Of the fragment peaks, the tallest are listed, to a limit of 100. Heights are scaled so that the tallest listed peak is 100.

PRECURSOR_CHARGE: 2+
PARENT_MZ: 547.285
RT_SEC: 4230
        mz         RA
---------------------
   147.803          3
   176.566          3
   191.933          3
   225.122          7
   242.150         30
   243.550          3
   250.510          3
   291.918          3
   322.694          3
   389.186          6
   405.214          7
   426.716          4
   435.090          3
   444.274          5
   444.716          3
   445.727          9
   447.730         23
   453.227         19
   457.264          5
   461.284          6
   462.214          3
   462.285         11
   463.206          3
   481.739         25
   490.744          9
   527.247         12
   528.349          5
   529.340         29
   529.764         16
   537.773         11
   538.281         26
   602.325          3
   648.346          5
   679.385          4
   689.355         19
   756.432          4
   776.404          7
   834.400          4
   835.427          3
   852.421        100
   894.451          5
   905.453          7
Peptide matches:
1) LQYSRQEGL | 0.99
Modifications: none | Calculated mass: 1092.5564 Da | Share of listed intensity explained: 59% | Bond coverage: 8 of 8 | Taxon: Homo sapiens | Order not fixed by the main ion series: none
Peak assignments:
m/z 225.12: b2-NH3
m/z 242.15: b2
m/z 405.21: b3
m/z 426.72: y7^2
m/z 444.72: b7-NH3^2
m/z 453.23: b7^2
m/z 481.74: b8^2
m/z 490.74: y8^2
m/z 538.28: prec-H2O^2
m/z 602.33: y5
m/z 648.35: b5
m/z 689.36: y6
m/z 776.40: b6
m/z 852.42: y7
m/z 905.45: b7

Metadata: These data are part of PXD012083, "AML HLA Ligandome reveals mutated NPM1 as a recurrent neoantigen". The sample material stems from Homo sapiens. Recorded for this sample: material: peripheral blood mononuclear cells; clinical group: acute myeloid leukemia; extract: HLA-bound peptides (immunoprecipitation). Protease: none. Ions fragmented via CID.